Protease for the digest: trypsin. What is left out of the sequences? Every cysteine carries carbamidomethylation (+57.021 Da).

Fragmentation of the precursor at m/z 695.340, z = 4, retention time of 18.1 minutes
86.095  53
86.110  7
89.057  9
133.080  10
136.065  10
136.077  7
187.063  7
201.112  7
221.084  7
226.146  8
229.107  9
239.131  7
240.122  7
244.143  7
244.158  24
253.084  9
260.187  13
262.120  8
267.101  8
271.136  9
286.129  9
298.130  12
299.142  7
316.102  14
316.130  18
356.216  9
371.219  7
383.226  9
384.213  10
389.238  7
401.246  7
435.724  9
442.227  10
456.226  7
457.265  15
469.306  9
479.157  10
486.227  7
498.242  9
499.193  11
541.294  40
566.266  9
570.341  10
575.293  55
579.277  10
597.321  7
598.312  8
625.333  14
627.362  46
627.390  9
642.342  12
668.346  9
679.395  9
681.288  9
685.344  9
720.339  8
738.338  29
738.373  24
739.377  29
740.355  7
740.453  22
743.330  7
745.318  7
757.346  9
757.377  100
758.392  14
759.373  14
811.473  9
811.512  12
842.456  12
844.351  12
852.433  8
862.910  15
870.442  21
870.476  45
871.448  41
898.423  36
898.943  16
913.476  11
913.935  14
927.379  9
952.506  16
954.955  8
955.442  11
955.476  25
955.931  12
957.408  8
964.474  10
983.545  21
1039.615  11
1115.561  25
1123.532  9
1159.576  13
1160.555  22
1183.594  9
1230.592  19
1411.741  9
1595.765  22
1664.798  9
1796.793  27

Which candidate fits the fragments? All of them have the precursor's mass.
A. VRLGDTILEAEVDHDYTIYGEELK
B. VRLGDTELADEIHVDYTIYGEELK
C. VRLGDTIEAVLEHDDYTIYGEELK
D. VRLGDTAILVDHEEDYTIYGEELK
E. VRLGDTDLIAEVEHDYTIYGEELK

The peptide is VRLGDTDLIAEVEHDYTIYGEELK (E). Matched b and y fragment ions: 10 for A, 8 for B, 9 for C, 8 for D and 16 for E.

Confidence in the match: 0.99
Interpreted peaks: imm L/I = 86.095, imm Y = 136.077, y3 = 389.238, y5 = 575.293, b6-NH3 = 625.333, y6 = 738.373, b7-H2O = 739.377, b7-NH3 = 740.355, b7 = 757.377, y14^2+ = 862.910, b8 = 870.476, y15^2+ = 898.423, b16^2+ = 913.935, y8 = 952.506, y16^2+ = 954.955, b17-H2O^2+ = 955.476, b17^2+ = 964.474, b9 = 983.545, y9 = 1115.561, y10 = 1230.592, b13 = 1411.741, y13 = 1595.765